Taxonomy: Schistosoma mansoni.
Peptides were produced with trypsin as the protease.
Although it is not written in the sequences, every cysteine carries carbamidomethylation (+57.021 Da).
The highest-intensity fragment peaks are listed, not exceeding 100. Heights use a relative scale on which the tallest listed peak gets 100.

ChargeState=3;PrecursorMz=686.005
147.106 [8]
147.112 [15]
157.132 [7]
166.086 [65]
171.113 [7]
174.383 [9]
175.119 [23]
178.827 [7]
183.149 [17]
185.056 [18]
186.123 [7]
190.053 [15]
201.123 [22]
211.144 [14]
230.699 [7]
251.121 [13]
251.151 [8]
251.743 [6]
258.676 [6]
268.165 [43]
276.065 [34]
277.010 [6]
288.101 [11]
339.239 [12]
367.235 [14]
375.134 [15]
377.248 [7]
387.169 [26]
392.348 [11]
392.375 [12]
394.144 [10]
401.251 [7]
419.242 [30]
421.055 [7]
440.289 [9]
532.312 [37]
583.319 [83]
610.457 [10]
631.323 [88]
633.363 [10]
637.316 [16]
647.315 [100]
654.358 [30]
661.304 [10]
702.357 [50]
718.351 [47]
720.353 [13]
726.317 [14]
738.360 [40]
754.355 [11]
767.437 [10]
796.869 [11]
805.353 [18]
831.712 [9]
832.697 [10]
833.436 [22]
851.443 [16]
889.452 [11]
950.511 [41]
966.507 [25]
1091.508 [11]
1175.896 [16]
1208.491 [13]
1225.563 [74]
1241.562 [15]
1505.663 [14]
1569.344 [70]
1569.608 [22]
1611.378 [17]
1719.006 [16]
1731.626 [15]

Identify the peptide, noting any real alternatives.
[Acetyl]-MNVLHTIVCDIAPDM[Oxidation]LR (confidence 0.99)

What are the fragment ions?
647.315 -> y_5, 583.319 -> y_5-CH4SO, 1225.563 -> b_10, 718.351 -> y_6, 950.511 -> b_8, 738.360 -> b_6, 654.358 -> y_6-CH4SO, 387.169 -> b_3, 175.119 -> y_1, 833.436 -> b_7-H2O, 851.443 -> b_7, 637.316 -> b_5, 375.134 -> int VCD, 720.353 -> b_6-H2O, 288.101 -> b_2, 767.437 -> y_7-CH4SO